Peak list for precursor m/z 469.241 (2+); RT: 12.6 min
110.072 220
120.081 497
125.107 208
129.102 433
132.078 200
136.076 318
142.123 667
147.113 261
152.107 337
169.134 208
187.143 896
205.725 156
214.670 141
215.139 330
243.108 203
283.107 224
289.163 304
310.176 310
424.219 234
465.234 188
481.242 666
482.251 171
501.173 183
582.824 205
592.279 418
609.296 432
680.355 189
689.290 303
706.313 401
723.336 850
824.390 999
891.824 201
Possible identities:
* LTNQGNYK | firm
Mods: none
Elemental formula: C40H64N12O14
Calculated mass: 936.4665 Da
Cleavages seen: 7 of 7
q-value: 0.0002
Source protein: Angiopoietin-related protein 2 (ANGPTL2, Q9UKU9)
Location: 357-364
Precursor neutral mass: 936.467 Da
Order not fixed by the main ion series: none
Fragment ions: y1-H2O = 129.102 | imm Y = 136.076 | y1 = 147.113 | a2 = 187.143 | b2 = 215.139 | int(NQ) = 243.108 | y2 = 310.176 | y3 = 424.219 | y4 = 481.242 | y5-NH3 = 592.279 | y5 = 609.296 | y6-NH3 = 706.313 | y6 = 723.336 | y7 = 824.390

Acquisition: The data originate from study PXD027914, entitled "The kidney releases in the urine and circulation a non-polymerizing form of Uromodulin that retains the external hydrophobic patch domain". Species: Homo sapiens. Experimental condition: material: urine; method: Orbitrap Exploris 480, FAIMS 3 compensation voltages, 180 min gradient. Digested with trypsin. Frag. method: HCD.